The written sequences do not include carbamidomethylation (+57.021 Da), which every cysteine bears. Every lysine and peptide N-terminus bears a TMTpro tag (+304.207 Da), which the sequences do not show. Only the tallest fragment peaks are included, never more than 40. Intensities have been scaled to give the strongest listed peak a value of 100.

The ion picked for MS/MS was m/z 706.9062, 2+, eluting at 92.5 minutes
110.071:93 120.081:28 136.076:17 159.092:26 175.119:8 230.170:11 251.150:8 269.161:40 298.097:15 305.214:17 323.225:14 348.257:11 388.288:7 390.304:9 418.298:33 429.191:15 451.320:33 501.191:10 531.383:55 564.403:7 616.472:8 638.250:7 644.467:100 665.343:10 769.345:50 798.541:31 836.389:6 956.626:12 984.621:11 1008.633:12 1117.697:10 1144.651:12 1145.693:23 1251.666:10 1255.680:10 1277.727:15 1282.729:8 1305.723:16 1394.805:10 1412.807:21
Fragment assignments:
269.16 y2
429.19 y3
769.35 y6
418.30 b1
531.38 b2
644.47 b3
798.54 b5
984.62 b6
1144.65 b7
251.15 y2-H2O
390.30 a1
616.47 a3
956.63 a6
1412.81 precursor
298.10 internal CH
501.19 internal PGWC
638.25 internal PGWCH
110.07 imm. H
159.09 imm. W
305.21 tag ion
What it could be: {"LLLPGWCHL": "confident, 99%"}
Precursor error: +0.6 ppm; Bonds covered: 6 of 8; Precursor neutral mass: 1411.798 Da; Cleavage: one end was not made by the enzyme

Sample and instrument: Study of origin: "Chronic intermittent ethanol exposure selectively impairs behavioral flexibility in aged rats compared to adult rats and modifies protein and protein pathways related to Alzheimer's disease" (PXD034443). Organism: Rattus norvegicus. The sample: material: hippocampus; time: aged (70 weeks old at start); tmt mix: ethanol gavage and water gavage rats; fraction: 23. Digestion was done with trypsin. Which instrument? Q Exactive HF.